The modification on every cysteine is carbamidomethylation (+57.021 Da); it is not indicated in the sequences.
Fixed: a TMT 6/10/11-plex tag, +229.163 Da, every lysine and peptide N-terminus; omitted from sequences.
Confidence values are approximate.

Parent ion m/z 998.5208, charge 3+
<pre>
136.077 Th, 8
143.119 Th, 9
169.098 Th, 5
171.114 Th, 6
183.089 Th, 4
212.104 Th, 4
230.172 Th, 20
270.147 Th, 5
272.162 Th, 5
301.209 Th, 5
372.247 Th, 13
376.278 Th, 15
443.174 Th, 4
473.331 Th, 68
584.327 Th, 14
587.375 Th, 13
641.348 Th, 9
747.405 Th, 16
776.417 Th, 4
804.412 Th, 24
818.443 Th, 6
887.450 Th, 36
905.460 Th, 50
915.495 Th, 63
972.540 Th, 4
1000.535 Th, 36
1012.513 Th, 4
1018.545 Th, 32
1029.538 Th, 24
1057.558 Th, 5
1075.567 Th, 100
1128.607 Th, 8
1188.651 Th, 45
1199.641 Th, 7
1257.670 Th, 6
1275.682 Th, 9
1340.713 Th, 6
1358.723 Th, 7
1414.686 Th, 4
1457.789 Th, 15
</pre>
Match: AAPDGYTIGISTVSTMAVNPACNPK (confidence 99%)
Mods: only the fixed ones
Cleavages seen: 19 of 24
Residues whose order the peaks leave open: P3-D4, T12-M16
Identified fragments: 1075.57 -> b9, 473.33 -> y2, 915.50 -> y6, 905.46 -> b7, 1188.65 -> b10, 887.45 -> b7-H2O, 1000.54 -> b8-H2O, 1018.55 -> b8, 804.41 -> b6, 1029.54 -> y7, 230.17 -> intact tag, 747.41 -> y4, 1457.79 -> b13-H2O, 376.28 -> y1, 584.33 -> b4, 587.38 -> y3, 372.25 -> b2, 1275.68 -> b11, 143.12 -> IG-CO internal, 641.35 -> b5, 1128.61 -> y8, 136.08 -> immonium Y, 1199.64 -> y9, 1358.72 -> b12-H2O, 171.11 -> IG internal, 1257.67 -> b11-H2O, 818.44 -> y5, 301.21 -> b1, 1057.56 -> b9-H2O, 169.10 -> AP internal, 272.16 -> TIG internal, 1012.51 -> y7-NH3, 212.10 -> NP internal, 776.42 -> a6, 443.17 -> NPAC internal

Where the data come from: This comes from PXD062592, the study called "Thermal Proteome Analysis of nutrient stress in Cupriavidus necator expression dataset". Sample organism: Cupriavidus necator H16. The sample: strain: H16; material: cells. The proteins were cleaved with trypsin. Instrument for these spectra: Q Exactive. Fragment peaks have been charge-reduced to 1+ wherever their charge could be determined.